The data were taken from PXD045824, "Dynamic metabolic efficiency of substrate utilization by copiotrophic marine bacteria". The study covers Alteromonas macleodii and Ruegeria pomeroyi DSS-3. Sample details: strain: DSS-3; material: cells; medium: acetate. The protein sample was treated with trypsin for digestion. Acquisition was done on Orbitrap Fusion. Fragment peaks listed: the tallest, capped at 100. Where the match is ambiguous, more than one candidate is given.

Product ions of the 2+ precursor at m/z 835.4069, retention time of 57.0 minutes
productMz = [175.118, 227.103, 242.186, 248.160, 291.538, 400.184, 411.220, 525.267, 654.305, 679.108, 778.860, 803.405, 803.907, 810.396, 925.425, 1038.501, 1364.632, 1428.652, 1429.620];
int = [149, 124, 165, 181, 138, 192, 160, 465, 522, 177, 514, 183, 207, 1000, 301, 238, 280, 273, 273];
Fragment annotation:
y2 248.160
y3 411.220
y5 525.267
y6 654.305
y8 810.396
y9 925.425
y10 1038.501
y13 1428.652
y14(2+) 778.860
b2 242.186
y13-64 1364.632
parent-64(2+) 803.405
parent-64(2+) isotope 803.907
Leading candidate: IKNEM(ox)LDGVEGGYTK, 99%
Modifications: oxidation on M5; Molecular formula: C71H116N18O26S; Intensity explained: 81%; Organism: Ruegeria pomeroyi; Precursor neutral mass: 1668.799 Da; Residues the ladder does not order: N3-M5, G8-V9, T14-K15